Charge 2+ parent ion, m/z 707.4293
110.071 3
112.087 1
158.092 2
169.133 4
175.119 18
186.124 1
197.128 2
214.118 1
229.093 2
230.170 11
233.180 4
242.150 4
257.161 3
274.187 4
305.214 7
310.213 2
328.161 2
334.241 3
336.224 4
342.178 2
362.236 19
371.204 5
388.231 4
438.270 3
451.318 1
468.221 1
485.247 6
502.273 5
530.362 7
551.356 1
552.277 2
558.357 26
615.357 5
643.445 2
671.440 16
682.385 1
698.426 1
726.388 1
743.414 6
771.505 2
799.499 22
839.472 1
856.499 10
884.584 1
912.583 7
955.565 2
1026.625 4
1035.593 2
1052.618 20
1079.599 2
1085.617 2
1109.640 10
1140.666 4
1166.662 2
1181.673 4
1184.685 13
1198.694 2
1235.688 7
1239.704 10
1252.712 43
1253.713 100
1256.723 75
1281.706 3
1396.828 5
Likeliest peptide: [+304.2071]-GPVLQLNNVR - 99%
Modified residues: a TMTpro tag on the N-terminus
Chemical formula: C56[13C]7H109N17[15N]2O17
Theoretical neutral mass: 1412.8424 Da
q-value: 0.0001
Measured neutral mass: 1412.844 Da
Ion assignments: 112.087 (immonium R-NH3), 158.092 (y1-NH3), 175.119 (y1), 257.161 (y2-NH3), 274.187 (y2), 305.214 (intact tag), 310.213 (internal-PVL), 328.161 (internal-NNV), 334.241 (a1), 342.178 (internal-LNN), 362.236 (b1), 371.204 (y3-NH3), 388.231 (y3), 438.270 (internal-PVLQ), 485.247 (y4-NH3), 502.273 (y4), 530.362 (a3), 551.356 (internal-PVLQL), 558.357 (b3), 615.357 (y5), 643.445 (a4), 671.440 (b4), 698.426 (precursor-H2O^2), 726.388 (y6-NH3), 743.414 (y6), 771.505 (a5), 799.499 (b5), 839.472 (y7-NH3), 856.499 (y7), 884.584 (a6), 912.583 (b6), 955.565 (y8), 1026.625 (b7), 1035.593 (y9-NH3), 1052.618 (y9), 1140.666 (b8)

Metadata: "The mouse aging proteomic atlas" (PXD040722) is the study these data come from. Taxonomy: Mus musculus. Conditions of this sample: strain: C57BL/6J; genotype: wild type; mixed in run: ages 6, 15, 24 and 30 months. Enzyme: trypsin. Recorded on Orbitrap Fusion Lumos.